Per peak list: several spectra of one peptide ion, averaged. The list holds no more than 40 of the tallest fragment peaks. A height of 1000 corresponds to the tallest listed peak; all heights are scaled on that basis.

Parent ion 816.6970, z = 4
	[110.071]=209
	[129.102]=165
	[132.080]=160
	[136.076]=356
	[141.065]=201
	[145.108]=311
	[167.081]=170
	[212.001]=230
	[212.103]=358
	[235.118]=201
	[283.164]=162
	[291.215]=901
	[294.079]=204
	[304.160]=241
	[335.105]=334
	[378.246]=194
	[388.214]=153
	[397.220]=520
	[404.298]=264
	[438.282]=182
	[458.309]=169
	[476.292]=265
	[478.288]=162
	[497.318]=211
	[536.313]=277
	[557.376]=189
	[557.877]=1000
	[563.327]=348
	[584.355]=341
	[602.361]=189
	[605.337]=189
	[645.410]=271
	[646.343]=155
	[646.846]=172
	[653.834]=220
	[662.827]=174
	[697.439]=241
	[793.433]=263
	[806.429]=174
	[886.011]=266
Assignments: 476.292 is y4; 605.337 is y5; 886.011 is y15^2+; 478.288 is b3; 283.164 is b4^2+; 793.433 is b6; 397.220 is b6^2+; 646.343 is b11^2+; 388.214 is b6-H2O^2+; 110.071 is immonium H; 145.108 is cleaved tag; 646.846 is b11^2+ isotope
Suggested sequence: [+144.1021]-VPHSLDLSSPNMANTVNAALK[+144.1021]PLETLSR
Est. probability: 0.90
Mods: an iTRAQ 4-plex tag on the N-terminus and an iTRAQ 4-plex tag on K21
Calculated mass: 3262.7587 Da
Bonds covered: 7 of 27
Order taken from the database: V1-H3, L5-D6, L7-N11, M12-A13, N14-L23, T25-R28

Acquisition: Source species: Plasmodium falciparum. The spectra were recorded with HCD fragmentation.